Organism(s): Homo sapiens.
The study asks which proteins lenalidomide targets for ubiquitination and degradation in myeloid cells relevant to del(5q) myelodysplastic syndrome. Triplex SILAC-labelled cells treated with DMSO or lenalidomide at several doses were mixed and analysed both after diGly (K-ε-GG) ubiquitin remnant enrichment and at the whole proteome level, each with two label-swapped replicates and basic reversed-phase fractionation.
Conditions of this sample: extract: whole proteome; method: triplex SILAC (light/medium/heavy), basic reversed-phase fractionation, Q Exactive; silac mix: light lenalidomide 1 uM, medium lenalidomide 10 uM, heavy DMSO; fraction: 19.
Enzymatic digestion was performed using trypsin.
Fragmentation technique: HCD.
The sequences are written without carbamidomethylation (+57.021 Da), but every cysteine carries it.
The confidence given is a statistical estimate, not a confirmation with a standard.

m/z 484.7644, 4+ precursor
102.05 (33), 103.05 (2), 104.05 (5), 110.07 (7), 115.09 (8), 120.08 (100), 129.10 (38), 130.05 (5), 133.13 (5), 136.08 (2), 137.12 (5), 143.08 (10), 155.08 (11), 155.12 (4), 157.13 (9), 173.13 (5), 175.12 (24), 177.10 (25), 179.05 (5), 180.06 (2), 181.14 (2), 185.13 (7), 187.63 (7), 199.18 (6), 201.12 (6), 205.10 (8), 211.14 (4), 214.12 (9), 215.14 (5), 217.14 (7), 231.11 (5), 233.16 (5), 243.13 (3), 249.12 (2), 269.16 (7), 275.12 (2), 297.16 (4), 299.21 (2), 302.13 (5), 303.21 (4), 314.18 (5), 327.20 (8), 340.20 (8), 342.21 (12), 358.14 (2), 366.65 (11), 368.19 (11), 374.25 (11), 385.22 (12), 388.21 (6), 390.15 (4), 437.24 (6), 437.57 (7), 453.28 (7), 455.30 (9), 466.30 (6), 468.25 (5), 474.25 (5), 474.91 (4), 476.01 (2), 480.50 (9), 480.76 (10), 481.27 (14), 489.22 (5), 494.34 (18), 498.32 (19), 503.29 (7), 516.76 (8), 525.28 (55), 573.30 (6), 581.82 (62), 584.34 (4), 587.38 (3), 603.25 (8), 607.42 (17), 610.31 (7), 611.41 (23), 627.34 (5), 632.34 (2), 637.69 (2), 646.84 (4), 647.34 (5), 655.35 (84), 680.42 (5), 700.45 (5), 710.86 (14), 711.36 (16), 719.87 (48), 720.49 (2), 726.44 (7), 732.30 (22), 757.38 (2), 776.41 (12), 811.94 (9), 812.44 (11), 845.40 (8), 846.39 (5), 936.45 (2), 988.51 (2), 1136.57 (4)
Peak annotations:
ion	m/z
y1	175.12
y2	303.21
y3	374.25
y3^2	187.63
y4	503.29
y5	632.34
y7^2	468.25
y8^2	525.28
y9^2	581.82
y9^3	388.21
y10^2	655.35
y10^3	437.24
y11^2	719.87
y12^2	776.41
y13^2	811.94
b3	314.18
b4	385.22
b6	627.34
y8-17^2	516.76
y9-17^2	573.30
y10-17^2	646.84
y11-18^2	710.86
y11-17^2	711.36
b3-17	297.16
b4-17	368.19
b5-17	481.27
b6-17	610.31
b7-17	757.38
prec-17^4	480.50
int. AA-28	115.09
int. AA	143.08
int. AL-28	157.13
int. AL	185.13
int. AAA	214.12
int. LE-28	215.14
int. LE	243.13
int. AAAL	327.20
immonium E	102.05
immonium F	120.08
y10^3 13C	437.57
prec-17^4 13C	480.76
y10-17^2 13C	647.34
y13^2 13C	812.44
Interpretation: [+43.0058]-KAAALEFLNRFEEAKR (confidence 99%)
Mods: carbamylation on the N-terminus
Elemental formula: C86H138N26O25
Theoretical neutral mass: 1935.0326 Da
Error: -2.1 ppm
Matched intensity: 62%
Backbone bonds with an ion: 12 of 15
Organism: Homo sapiens
Observed mass: 1935.028 Da